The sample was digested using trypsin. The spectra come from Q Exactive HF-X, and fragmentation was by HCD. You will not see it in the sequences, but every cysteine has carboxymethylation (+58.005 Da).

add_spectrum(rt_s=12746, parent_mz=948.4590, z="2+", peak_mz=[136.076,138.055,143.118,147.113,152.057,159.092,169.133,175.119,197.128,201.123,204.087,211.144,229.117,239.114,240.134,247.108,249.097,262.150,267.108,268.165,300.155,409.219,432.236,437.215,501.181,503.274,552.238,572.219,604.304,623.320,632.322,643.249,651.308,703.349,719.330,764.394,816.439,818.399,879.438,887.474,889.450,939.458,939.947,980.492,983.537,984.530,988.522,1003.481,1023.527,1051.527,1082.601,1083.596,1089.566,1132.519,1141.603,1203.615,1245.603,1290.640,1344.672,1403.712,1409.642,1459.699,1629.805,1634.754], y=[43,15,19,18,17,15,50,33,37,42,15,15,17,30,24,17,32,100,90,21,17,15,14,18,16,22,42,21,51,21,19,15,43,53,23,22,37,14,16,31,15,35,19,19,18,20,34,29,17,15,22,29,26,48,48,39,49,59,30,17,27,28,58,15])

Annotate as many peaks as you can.
mz,ion
262.150,y(2)
267.108,b(2)
1629.805,y(15)
604.304,y(5)
1245.603,y(11)
1132.519,y(10)
651.308,b(6)
552.238,b(5)
201.123,int(LD-CO)
939.458,parent-H2O 2+
175.119,y(1)
249.097,b(2)-H2O
239.114,a(2)
1344.672,y(12)
1003.481,y(9)
1459.699,y(13)
719.330,y(6)
764.394,b(7)
939.947,parent-NH3 2+
437.215,b(4)
229.117,int(LD)
300.155,int(EGL)
409.219,a(4)
1634.754,b(15)
818.399,y(7)

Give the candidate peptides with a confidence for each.
HEGLDVIENAVDNLDSR
Chance of being right: 0.99
Other candidates: -

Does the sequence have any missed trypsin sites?
Count: 0.